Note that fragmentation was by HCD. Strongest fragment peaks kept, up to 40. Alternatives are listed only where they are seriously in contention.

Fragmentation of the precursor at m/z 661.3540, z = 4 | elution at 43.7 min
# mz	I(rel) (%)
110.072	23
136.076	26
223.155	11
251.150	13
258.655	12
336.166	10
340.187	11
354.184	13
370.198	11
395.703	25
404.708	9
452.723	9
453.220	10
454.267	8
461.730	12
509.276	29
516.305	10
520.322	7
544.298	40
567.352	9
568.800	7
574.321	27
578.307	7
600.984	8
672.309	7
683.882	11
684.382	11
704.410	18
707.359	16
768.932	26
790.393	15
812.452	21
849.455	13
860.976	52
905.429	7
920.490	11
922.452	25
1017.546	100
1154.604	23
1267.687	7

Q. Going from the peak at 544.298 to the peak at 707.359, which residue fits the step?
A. The gap is 163.061, which matches tyrosine (Y), residue mass 163.063.

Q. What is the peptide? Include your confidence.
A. HIHGVYTNPSGIVLHPAGYQNVLR
Match probability: 0.99

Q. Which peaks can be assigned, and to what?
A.
imm. H	110.072
imm. Y	136.076
a2	223.155
b2	251.150
b6^2	354.184
b3-18	370.198
b7-18^2	395.703
b7^2	404.708
b8-18^2	452.723
b8-17^2	453.220
internal PSGIV	454.267
b8^2	461.730
y9^2	509.276
a5	516.305
b5	544.298
internal PSGIVL	567.352
y16^3	574.321
y12^2	683.882
y12^2 13C	684.382
b6	707.359
y14^2	768.932
b7-18	790.393
y15^2	812.452
y7	849.455
y16^2	860.976
b8-17	905.429
y8	920.490
b8	922.452
y9	1017.546
y10	1154.604
y11	1267.687

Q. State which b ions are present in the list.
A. b2, b5, b6, b7 and b8.

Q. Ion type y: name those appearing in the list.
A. y7, y8, y9, y10, y11, y12, y14, y15 and y16.

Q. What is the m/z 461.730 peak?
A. What appears at m/z 461.730 is b8^2, namely the first 8 residues (HIHGVYTN), charge 2+.